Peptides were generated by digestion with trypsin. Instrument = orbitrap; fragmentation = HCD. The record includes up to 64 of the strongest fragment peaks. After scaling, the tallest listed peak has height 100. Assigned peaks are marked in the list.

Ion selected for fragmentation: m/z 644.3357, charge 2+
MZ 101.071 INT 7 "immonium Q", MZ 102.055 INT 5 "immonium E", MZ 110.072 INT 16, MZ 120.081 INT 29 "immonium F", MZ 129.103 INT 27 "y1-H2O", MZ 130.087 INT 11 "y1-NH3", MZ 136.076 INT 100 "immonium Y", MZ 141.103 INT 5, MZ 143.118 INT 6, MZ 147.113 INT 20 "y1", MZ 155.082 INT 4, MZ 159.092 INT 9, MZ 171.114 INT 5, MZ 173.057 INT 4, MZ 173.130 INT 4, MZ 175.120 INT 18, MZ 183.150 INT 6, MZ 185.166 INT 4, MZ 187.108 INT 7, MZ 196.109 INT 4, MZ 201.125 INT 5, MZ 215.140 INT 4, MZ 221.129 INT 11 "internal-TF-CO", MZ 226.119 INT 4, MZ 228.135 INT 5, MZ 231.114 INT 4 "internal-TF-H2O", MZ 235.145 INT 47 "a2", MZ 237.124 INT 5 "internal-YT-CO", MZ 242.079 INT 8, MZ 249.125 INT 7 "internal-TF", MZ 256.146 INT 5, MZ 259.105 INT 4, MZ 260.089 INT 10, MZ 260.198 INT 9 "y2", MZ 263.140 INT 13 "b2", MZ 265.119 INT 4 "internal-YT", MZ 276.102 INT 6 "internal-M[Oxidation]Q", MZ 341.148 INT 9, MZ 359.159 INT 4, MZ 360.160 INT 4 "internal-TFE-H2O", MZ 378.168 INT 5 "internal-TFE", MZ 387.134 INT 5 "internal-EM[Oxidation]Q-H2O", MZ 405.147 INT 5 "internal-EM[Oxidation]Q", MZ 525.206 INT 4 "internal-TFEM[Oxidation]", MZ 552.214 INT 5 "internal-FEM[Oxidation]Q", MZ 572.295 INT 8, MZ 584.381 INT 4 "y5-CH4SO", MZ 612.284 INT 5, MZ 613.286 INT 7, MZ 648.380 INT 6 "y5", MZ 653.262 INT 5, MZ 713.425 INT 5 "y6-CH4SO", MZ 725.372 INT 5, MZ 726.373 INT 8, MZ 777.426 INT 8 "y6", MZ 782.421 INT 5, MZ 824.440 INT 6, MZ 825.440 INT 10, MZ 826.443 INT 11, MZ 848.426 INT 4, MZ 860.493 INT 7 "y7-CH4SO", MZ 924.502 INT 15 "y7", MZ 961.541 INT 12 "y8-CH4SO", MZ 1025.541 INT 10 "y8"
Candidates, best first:
1. VYTFEM[Oxidation]QIIK (0.99)
Modified residues: oxidation on M6 | Elemental formula: C60H94N12O17S | Calculated mass: 1286.6581 Da | Precursor error: -0.9 ppm | Cleavages seen: 6 of 9 | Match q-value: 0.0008 | Observed mass: 1286.657 Da